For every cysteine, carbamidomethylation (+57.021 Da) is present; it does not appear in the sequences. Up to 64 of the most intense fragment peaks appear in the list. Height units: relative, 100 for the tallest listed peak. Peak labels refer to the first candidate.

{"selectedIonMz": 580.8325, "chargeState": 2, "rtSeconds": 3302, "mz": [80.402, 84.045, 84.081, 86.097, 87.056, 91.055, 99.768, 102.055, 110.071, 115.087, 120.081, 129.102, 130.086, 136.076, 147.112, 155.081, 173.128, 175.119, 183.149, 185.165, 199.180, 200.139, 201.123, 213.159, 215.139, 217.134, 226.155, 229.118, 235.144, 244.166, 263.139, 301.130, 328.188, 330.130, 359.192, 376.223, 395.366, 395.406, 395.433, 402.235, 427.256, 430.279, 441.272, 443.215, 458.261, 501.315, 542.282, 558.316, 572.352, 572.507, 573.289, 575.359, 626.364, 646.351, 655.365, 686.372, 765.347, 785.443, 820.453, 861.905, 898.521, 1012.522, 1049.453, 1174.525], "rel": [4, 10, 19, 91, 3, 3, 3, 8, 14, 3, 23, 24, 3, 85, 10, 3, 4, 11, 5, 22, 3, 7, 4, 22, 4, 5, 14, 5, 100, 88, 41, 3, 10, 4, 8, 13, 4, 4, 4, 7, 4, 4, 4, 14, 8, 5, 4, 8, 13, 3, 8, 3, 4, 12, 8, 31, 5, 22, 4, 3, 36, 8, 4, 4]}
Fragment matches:
m/z 84.081: K-NH3 immonium
m/z 86.097: L/I immonium
m/z 129.102: y1-H2O+
m/z 130.086: y1-NH3+
m/z 136.076: Y immonium
m/z 147.112: y1+
m/z 185.165: internal VI-CO
m/z 201.123: internal LD-CO
m/z 213.159: internal VI
m/z 226.155: y2-H2O+
m/z 229.118: internal LD
m/z 235.144: a2+
m/z 244.166: y2+
m/z 263.139: b2+
m/z 328.188: internal VLD
m/z 330.130: internal DVD
m/z 359.192: y3+
m/z 376.223: b3+
m/z 427.256: internal VLDV
m/z 441.272: internal IVLD
m/z 443.215: internal LDVD
m/z 458.261: y4+
m/z 573.289: y5+
m/z 686.372: y6+
m/z 785.443: y7+
m/z 898.521: y8+
Sequences that fit: {"YVIVLDVDPK": 0.99}
Elemental formula: C55H89N11O16 | Calculated mass: 1159.6489 Da | Precursor error: +1.4 ppm | Matched intensity: 75%

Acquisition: The specimen is from Schistosoma mansoni. Sample details: material: esophageal fragment; time: adult, 45 days after mouse infection. Peptides were produced with trypsin as the protease.